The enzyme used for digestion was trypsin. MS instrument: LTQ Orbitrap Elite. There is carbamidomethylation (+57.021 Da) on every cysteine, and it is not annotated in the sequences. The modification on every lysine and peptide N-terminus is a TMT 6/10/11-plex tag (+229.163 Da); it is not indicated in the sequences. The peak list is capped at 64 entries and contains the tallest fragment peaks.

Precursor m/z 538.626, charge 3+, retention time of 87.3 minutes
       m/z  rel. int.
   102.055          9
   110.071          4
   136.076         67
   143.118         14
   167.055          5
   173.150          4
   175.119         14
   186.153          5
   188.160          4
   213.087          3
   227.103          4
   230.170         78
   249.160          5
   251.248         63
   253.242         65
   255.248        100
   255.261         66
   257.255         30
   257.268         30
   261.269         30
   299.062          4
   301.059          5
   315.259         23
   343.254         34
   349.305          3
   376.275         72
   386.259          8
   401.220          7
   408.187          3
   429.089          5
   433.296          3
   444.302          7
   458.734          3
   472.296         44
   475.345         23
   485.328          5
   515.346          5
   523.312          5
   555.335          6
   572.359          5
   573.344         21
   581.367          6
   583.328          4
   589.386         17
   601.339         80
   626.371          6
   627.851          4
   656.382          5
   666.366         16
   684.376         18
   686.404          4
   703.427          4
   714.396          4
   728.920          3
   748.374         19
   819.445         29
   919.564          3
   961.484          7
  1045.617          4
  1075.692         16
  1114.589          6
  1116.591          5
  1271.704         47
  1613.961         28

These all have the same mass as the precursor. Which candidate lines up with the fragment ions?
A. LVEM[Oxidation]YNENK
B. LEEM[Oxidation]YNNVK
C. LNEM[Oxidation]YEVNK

The answer is B. b and y ions matched to peaks: 2 for A, 8 for B and 3 for C.

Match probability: 99%
Annotated peaks: 601.34 (b(3)), 230.17 (tag ion), 376.28 (y(1)), 136.08 (imm(Y)), 472.30 (b(2)), 343.25 (b(1)), 315.26 (a(1)), 475.35 (y(2)), 573.34 (a(3)), 748.37 (b(4)), 684.38 (b(4)-64), 589.39 (y(3)), 102.06 (imm(E)), 444.30 (a(2)), 961.48 (b(6)-64), 572.36 (y(3)-17), 686.40 (y(4)-17), 703.43 (y(4)), 583.33 (b(3)-18)